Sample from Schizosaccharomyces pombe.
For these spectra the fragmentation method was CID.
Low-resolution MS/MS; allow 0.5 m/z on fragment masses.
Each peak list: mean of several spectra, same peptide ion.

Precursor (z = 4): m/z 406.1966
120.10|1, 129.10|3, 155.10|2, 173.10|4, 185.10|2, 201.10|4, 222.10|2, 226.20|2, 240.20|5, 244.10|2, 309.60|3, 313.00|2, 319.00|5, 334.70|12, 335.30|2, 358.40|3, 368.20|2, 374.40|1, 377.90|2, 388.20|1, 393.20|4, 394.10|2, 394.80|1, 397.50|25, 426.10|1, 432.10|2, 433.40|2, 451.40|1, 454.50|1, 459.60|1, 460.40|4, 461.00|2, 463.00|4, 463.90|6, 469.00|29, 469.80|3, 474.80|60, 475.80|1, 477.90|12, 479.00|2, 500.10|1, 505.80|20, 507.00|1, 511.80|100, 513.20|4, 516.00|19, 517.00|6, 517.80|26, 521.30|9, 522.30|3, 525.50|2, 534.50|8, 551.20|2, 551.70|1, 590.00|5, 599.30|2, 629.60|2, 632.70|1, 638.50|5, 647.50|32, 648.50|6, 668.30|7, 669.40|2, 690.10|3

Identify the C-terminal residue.
Lysine, K.

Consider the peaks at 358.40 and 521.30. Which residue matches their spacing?
Taking the difference yields 162.90, in agreement with tyrosine (Y), residue mass 163.06.

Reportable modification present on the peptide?
No, nothing to report.

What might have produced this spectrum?
AEKPEFDHFYNPK - 99%

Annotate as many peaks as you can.
y3 at 358.40 | y4 at 521.30 | y5 at 668.30 | y5++ at 334.70 | y8++ at 534.50 | y10++ at 647.50 | y11+++ at 474.80 | y12+++ at 517.80 | b2 at 201.10 | b8++ at 477.90 | y1-H2O at 129.10 | y2-H2O at 226.20 | y12-H2O+++ at 511.80 | a2 at 173.10 | y4 iso1 at 522.30 | y5 iso1 at 669.40

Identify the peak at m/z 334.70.
The ion observed at m/z 334.70 is y5++. It represents the last 5 residues (FYNPK), charge 2+.

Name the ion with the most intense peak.
That's y12-H2O+++ at m/z 511.80, in other words the last 12 residues (EKPEFDHFYNPK), charge 3+ after loss of water.

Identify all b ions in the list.
b2 and b8.

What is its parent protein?
Dihydrofolate reductase (dfr1, P36591), residues 151 to 163.